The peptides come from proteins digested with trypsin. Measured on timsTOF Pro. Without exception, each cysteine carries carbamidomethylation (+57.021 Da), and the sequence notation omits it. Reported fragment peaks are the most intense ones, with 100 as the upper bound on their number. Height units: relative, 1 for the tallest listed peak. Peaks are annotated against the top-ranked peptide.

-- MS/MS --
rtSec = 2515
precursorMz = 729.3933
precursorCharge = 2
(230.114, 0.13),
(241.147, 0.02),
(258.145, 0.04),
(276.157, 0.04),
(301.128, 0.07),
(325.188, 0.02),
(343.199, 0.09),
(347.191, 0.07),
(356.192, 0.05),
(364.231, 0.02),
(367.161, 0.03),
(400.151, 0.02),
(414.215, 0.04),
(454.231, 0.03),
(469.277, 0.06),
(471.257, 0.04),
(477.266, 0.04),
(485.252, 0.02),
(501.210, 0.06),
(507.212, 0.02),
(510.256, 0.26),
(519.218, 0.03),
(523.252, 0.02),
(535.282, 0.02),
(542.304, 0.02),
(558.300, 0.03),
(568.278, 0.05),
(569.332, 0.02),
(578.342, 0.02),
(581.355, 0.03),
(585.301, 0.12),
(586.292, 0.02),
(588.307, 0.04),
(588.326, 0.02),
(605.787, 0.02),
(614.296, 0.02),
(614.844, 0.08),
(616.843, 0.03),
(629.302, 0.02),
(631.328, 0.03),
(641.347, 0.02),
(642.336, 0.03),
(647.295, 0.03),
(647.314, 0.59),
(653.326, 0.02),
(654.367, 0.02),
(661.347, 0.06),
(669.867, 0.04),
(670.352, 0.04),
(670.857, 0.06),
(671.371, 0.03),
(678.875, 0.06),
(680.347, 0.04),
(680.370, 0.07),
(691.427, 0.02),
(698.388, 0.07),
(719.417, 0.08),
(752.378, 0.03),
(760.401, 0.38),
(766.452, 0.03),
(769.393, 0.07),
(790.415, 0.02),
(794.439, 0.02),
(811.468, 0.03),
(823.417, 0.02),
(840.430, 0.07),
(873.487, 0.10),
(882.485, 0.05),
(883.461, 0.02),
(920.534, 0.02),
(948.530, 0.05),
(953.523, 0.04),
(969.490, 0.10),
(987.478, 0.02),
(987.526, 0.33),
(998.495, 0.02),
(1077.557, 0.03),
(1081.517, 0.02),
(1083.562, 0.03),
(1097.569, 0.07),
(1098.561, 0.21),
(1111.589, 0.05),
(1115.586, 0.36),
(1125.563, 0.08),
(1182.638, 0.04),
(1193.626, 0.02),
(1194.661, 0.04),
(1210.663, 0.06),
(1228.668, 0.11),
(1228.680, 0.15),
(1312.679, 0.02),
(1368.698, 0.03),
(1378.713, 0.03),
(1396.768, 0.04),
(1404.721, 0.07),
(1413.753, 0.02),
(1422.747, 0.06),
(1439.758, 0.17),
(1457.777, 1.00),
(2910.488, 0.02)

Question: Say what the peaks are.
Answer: 230.114 b2, 258.145 y2-H2O, 276.157 y2, 301.128 internal HY, 325.188 b3-H2O, 343.199 b3, 347.191 y3, 356.192 internal IQN, 414.215 internal IHY, 454.231 b4-NH3, 469.277 internal IQNI, 471.257 b4, 485.252 internal IHYA, 501.210 internal HYAE, 510.256 y4, 558.300 y9^2, 568.278 b5-NH3, 585.301 b5, 614.844 y10^2, 629.302 y5-H2O, 647.314 y5, 669.867 y11-H2O^2, 670.352 y11-NH3^2, 670.857 y11-NH3^2 iso1, 678.875 y11^2, 680.370 b6-H2O, 698.388 b6, 760.401 y6, 794.439 b7-NH3, 811.468 b7, 873.487 y7, 920.534 a8, 948.530 b8, 987.526 y8, 1097.569 y9-H2O, 1098.561 y9-NH3, 1111.589 b9, 1115.586 y9, 1182.638 b10, 1210.663 y10-H2O, 1228.668 y10, 1457.777 p

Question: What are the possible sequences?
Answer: TQIQNIIHYAEK, very strong